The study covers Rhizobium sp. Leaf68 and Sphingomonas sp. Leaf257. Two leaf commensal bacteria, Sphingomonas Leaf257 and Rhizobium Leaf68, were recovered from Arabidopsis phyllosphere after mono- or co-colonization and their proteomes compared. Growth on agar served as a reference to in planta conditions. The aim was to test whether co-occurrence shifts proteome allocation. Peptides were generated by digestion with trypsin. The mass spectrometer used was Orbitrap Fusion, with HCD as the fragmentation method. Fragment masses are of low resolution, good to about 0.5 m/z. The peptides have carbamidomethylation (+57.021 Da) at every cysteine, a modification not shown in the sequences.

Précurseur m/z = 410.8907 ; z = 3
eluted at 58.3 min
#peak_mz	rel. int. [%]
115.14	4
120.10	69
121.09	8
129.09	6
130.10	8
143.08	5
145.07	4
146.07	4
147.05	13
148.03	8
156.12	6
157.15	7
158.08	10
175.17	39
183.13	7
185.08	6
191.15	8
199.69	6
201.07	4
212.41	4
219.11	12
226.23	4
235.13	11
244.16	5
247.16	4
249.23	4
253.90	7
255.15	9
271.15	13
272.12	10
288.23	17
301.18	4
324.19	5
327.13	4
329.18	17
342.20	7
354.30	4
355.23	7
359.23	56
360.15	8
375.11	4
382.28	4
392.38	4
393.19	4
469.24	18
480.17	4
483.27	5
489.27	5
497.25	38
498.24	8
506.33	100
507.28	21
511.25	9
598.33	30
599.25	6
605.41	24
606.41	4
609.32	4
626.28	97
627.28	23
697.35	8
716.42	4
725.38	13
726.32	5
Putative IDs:
1. DRGPAEVFALR (confident)
Mods: none
Elemental formula: C54H87N17O16
Theoretical neutral mass: 1229.6517 Da
Precursor error: -1.1 ppm
Matched intensity: 69%
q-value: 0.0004
From protein: Carbohydrate porin (N4G62_10310, A0ABU5LR45)
Position in protein: 422-432
Peak identities: imm F 120.10 | y1-H2O 157.15 | y1-NH3 158.08 | y1 175.17 | a2 244.16 | b5 2+ 249.23 | b2-NH3 255.15 | y2-NH3 271.15 | y2 288.23 | a3 301.18 | b3 329.18 | y3-NH3 342.20 | y3 359.23 | y3 isotope 360.15 | y4-NH3 489.27 | b5 497.25 | b5 isotope 498.24 | y4 506.33 | y4 isotope 507.28 | y5 605.41 | y5 isotope 606.41 | b6 626.28 | b6 isotope 627.28 | b7 725.38 | b7 isotope 726.32